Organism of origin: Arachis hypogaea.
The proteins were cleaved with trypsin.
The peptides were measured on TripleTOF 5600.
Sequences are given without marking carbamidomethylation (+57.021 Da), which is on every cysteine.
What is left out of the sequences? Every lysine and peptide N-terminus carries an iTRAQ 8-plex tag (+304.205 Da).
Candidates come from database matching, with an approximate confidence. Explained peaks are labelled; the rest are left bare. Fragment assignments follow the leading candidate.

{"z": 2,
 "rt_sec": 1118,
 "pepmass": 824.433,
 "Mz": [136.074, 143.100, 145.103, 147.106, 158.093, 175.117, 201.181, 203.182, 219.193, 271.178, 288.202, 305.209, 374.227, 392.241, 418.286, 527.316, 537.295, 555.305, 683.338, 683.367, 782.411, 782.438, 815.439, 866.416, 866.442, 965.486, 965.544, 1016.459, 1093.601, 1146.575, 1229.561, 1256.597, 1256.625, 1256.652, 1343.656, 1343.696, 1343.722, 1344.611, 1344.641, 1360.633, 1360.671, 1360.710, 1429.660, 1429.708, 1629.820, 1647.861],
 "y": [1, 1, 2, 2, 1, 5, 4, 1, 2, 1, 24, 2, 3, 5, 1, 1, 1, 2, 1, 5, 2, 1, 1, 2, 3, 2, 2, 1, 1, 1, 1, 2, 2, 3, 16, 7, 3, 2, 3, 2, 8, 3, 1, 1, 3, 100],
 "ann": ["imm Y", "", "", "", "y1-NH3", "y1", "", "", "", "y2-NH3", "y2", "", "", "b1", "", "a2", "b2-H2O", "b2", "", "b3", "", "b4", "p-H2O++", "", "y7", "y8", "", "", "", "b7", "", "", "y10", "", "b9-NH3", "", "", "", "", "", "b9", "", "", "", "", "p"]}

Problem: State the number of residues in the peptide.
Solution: The peptide is 11 residues long.

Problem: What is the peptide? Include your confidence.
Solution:
* SYQVSYNVDLR, 99%

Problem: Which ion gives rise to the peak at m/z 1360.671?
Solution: The peak at m/z 1360.671 is b9: the first 9 residues (SYQVSYNVD), charge 1+.

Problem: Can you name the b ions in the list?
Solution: b1, b2, b3, b4, b7 and b9.

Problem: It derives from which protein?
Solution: Alpha-methyl-mannoside-specific lectin (Q70DJ5), residues 222 to 232 (other genes whose proteins hold it: 3).